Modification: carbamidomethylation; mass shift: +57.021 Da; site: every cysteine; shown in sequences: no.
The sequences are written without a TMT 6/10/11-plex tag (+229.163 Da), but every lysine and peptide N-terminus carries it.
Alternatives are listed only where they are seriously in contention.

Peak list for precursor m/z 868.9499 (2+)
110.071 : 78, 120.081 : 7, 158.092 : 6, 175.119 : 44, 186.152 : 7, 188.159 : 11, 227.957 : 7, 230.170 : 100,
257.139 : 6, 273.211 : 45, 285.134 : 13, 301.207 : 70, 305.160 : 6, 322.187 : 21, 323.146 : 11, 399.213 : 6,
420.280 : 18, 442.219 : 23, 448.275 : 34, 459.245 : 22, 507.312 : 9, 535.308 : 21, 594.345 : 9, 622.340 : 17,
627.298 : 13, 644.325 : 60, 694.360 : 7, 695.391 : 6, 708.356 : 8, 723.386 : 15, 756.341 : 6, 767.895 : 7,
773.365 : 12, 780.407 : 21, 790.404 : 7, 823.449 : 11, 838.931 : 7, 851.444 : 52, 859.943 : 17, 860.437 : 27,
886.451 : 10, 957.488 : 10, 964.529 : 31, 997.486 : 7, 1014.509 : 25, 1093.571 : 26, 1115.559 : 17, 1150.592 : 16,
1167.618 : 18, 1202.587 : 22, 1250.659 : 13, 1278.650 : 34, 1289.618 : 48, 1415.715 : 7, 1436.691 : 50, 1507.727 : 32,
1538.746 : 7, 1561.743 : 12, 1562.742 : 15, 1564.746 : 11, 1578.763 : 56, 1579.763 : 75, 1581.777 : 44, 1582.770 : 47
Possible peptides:
1. AFSSTGALEGQHFR, 0.99
Modified residues: only the fixed ones; Elemental formula: C74[13C]4H118N21[15N]O23; Theoretical neutral mass: 1735.8845 Da; Precursor mass error: +0.4 ppm; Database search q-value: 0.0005; Peptide ends: one end was not made by the enzyme
Peak assignments:
  110.071 imm(H)
  120.081 imm(F)
  158.092 y1-NH3
  175.119 y1
  230.170 intact tag
  257.139 HF-CO internal
  273.211 a1
  285.134 HF internal
  301.207 b1
  305.160 y2-NH3
  322.187 y2
  323.146 GQH internal
  420.280 a2
  442.219 y3-NH3
  448.275 b2
  459.245 y3
  507.312 a3
  535.308 b3
  594.345 a4
  622.340 b4
  627.298 y5-NH3
  644.325 y5
  695.391 a5
  708.356 b12^2
  723.386 b5
  756.341 y6-NH3
  773.365 y6
  780.407 b6
  823.449 a7
  851.444 b7
  859.943 precursor-H2O^2
  860.437 precursor-NH3^2
  886.451 y7
  957.488 y8
  964.529 b8
  997.486 y9-NH3
  1014.509 y9
  1093.571 b9
  1115.559 y10
  1150.592 b10
  1202.587 y11
  1250.659 a11
  1278.650 b11
  1289.618 y12
  1415.715 b12
  1436.691 y13

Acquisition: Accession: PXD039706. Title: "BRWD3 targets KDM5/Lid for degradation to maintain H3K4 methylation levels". Sample from Drosophila melanogaster. Recorded for this sample: material: embryos; time: 18-24 h after egg laying; extract: anti-HA immunoprecipitation; mixed conditions: BRWD3-HA IP and Oregon-R control IP, 3 replicates each. Protein digestion was performed with trypsin. Instrument: Orbitrap Fusion; fragmentation: HCD.